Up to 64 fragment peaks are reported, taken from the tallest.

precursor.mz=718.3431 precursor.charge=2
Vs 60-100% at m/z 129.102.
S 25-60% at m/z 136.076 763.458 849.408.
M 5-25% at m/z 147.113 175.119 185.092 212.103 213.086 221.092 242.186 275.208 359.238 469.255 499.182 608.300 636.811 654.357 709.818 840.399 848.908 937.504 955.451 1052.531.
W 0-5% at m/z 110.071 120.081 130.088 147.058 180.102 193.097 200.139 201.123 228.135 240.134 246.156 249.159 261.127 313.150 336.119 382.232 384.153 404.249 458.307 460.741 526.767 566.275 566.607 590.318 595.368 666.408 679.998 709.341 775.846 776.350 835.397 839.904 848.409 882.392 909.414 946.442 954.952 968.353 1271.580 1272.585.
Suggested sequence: YGYDC[Propionamide]PAHVLAR
ID confidence: 90%
Formula: C64H94N18O18S
Monoisotopic mass: 1434.6714 Da
Intensity explained: 34%
Cleavages seen: 11 of 11
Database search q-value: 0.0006
Protein match: Proteasome subunit alpha type (Esi_0188_0013, D7FPB2)
Residues: 103-114
Organism: Ectocarpus siliculosus
Neutral mass: 1434.672 Da
Fragment assignments: y1 (175.119) | y2 (246.156) | y3 (359.238) | y4 (458.307) | y5 (595.368) | y6 (666.408) | y7 (763.458) | y7^2 (382.232) | y8 (937.504) | y8^2 (469.255) | y9 (1052.531) | y9^2 (526.767) | y10^2 (608.300) | y11^2 (636.811) | b2 (221.092) | b3 (384.153) | b4 (499.182) | y8-17^2 (460.741) | a2 (193.097) | p-18^2 (709.341) | int. GYD (336.119) | immonium H (110.071) | immonium Y (136.076)

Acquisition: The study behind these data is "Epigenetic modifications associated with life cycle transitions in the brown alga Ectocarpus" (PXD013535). The sample derives from Ectocarpus siliculosus. The sample: strain: Ec32; material: histones from isolated nuclei; extract: acid-extracted histones, SDS-PAGE gel band, protease digest. Protease for the digest: trypsin. Data were collected with HCD fragmentation on Q Exactive HF-X.